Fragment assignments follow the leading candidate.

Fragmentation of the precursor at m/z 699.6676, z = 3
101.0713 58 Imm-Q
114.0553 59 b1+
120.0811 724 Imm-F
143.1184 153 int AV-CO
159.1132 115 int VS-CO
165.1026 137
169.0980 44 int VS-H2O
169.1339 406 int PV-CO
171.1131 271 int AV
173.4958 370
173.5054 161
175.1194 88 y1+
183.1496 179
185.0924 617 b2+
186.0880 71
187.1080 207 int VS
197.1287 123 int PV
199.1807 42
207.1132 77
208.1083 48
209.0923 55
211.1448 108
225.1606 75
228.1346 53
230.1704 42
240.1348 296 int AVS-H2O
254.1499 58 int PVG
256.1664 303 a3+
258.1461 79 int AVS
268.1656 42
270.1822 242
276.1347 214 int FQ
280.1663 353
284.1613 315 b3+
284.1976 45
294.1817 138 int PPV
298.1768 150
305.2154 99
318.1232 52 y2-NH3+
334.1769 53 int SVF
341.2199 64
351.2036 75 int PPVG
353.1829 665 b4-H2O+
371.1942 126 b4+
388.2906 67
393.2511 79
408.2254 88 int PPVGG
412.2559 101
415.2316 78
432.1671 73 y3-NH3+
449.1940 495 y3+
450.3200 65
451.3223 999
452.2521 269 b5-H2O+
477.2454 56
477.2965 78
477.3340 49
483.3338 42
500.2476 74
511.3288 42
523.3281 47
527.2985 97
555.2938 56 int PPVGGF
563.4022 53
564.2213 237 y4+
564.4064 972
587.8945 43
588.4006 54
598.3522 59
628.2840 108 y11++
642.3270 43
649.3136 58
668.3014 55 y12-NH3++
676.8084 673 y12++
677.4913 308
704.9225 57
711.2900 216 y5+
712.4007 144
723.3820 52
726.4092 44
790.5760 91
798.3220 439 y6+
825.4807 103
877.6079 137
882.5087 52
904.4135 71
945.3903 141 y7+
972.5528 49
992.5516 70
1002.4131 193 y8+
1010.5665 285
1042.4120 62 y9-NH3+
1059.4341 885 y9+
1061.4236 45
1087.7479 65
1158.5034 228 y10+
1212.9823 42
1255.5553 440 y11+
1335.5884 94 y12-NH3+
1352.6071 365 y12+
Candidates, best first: {"(ac)-AAVSVFQPPVGGFSFDNC(cam)R": 0.99}
Modified residues: acetylation on the N-terminus and carbamidomethylation on C18 | Formula: C94H137N25O28S | Precursor mass error: +1.1 ppm | Matched intensity: 59% | Cleavages seen: 15 of 18 | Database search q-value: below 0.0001 | From protein: Proteasome subunit beta type-7 (Psmb7, P70195) | Position in protein: 2-20 | Species: Mus musculus | Precursor neutral mass: 2095.981 Da | Order taken from the database: V5-Q7, N17-C18

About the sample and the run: Sample origin: Mus musculus. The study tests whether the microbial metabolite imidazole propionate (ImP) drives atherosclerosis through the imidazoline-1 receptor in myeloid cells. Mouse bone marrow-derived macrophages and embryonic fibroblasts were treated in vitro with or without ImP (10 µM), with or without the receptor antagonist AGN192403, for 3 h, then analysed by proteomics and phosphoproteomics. Cells lysed in 2% SDS/TCEP buffer with protease and phosphatase inhibitors, boiled, clarified; protein digested and analysed by LC-MS/MS on an Orbitrap Fusion, likely isobaric-labelled multiplexes with peptide fractions. The protease used was trypsin. Acquisition: HCD on Orbitrap Fusion.